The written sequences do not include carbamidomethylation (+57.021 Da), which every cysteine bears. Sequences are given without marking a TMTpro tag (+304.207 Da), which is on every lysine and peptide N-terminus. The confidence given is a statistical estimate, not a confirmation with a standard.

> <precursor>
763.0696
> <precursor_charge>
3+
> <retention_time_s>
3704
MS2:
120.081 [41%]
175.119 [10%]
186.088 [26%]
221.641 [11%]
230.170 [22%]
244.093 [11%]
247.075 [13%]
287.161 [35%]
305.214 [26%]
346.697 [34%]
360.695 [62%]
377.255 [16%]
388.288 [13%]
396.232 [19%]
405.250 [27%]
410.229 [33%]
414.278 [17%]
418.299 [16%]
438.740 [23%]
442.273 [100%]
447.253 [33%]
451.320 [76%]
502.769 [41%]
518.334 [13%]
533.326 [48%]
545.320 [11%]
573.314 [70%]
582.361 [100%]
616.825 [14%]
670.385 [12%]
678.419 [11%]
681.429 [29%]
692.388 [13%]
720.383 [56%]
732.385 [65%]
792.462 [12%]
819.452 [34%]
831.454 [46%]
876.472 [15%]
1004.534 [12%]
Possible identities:
#1 HMFVGQIDMDQVMK, probability 99%
Elemental formula: C88[13C]14H165N21[15N]4O27S3
Precursor error: +2.2 ppm
Explained intensity: 72%
Source protein: Phospholipase ABHD3 (Abhd3, D4A3D4)
Residues: 416-429
Labelled peaks:
imm F: 120.081
GQ internal: 186.088
b1++: 221.641
DQ internal: 244.093
DM internal: 247.075
b2++: 287.161
whole tag: 305.214
b3++: 360.695
y4++: 405.250
b4++: 410.229
a1: 414.278
b5++: 438.740
b1: 442.273
y1: 451.320
b6++: 502.769
a2: 545.320
b2: 573.314
y2: 582.361
b8++: 616.825
y3: 681.429
a3: 692.388
b3: 720.383
y4-NH3: 792.462
b4: 819.452
b5: 876.472
b6: 1004.534

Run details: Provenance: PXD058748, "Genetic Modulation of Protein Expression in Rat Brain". Species: Rattus norvegicus. Enzyme: trypsin. Setup: Orbitrap Fusion, HCD.